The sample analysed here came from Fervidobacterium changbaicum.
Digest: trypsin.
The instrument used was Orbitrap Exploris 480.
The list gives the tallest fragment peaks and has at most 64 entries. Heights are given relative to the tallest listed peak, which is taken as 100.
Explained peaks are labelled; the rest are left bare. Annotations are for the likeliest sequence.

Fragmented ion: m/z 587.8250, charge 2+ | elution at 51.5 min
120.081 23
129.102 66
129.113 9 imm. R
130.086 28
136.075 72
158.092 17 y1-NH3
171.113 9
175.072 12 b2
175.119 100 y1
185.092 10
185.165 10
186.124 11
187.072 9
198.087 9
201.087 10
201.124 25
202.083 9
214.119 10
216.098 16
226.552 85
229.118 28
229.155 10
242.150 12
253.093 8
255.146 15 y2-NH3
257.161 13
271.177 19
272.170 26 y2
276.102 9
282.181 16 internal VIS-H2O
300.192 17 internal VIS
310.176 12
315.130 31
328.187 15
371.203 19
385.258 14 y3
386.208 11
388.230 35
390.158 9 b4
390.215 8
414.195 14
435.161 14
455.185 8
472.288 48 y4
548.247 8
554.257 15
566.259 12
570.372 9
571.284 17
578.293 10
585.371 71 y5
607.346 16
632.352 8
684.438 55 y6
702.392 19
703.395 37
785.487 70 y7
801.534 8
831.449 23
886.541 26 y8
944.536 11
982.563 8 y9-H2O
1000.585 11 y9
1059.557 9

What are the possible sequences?
SSNTTVISLPR (prob. 99%)

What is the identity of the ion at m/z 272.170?
m/z 272.170 is y2: the last 2 residues (PR), charge 1+.